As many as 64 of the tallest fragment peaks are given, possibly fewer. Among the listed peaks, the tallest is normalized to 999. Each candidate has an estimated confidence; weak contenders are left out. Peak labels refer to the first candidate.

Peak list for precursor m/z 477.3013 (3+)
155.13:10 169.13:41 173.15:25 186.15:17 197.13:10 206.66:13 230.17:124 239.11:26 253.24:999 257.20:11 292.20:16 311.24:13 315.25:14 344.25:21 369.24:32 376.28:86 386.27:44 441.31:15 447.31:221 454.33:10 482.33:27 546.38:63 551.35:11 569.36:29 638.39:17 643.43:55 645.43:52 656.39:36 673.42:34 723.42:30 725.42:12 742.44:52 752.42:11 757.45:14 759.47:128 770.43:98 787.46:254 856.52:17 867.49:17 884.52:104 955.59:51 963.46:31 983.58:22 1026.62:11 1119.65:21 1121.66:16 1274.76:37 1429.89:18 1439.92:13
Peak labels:
y1+	376.28
y2+	447.31
y3+	546.38
y4+	643.43
b1+	386.27
b4+	673.42
b5+	787.46
b6+	884.52
b7+	983.58
b2-NH3+	482.33
b3-NH3+	569.36
b4-NH3+	656.39
b5-NH3+	770.43
b6-NH3+	867.49
a4+	645.43
a5+	759.47
a6+	856.52
a7+	955.59
precursor+	1429.89
whole tag	230.17
Peptide: (tmt)-RISSNPVAK(tmt) [0.99]
Molecular formula: C57[13C]8H114N16[15N]2O17
Error: +0.2 ppm
Matched intensity: 49%
Protein match: E3 ubiquitin-protein ligase RNF213 (RNF213, Q63HN8)
Protein positions: 4708-4716
Organism: Homo sapiens
Precursor neutral mass: 1428.882 Da

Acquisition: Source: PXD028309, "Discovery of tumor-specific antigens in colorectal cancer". The analysed material came from Homo sapiens. Enzyme: trypsin. MS/MS acquired on Orbitrap Exploris 480.